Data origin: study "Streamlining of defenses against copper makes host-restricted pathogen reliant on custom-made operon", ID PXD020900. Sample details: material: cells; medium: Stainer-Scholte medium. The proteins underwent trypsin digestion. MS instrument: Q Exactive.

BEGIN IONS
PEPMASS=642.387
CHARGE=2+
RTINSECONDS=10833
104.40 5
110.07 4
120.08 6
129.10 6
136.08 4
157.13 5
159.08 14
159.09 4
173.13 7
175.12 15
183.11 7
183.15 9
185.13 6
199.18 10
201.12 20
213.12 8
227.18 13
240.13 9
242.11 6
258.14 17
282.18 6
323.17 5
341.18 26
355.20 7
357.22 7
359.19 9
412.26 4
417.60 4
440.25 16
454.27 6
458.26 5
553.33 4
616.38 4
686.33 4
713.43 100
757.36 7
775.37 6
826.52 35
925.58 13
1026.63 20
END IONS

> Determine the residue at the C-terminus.
Arginine, written R.

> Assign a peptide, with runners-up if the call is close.
TGVTVLPGSLLAR
Conf.: high
Alternative assignments: nothing close

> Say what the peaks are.
int(LA-CO): 157.13
b2: 159.08
int(VT-CO): 173.13
y1: 175.12
int(VT-H2O): 183.11
int(LA): 185.13
int(LL-CO): 199.18
int(VT): 201.12
int(LL): 227.18
b3-H2O: 240.13
int(PGS): 242.11
b3: 258.14
b4-H2O: 341.18
int(LPGS): 355.20
y7++: 357.22
b4: 359.19
b5-H2O: 440.25
b5: 458.26
b6-H2O: 553.33
y6: 616.38
y7: 713.43
y8: 826.52
y9: 925.58
y10: 1026.63

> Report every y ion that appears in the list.
y1, y6, y7, y8, y9 and y10.

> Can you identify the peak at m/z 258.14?
It is b3 at m/z 258.14: the first 3 residues (TGV), charge 1+.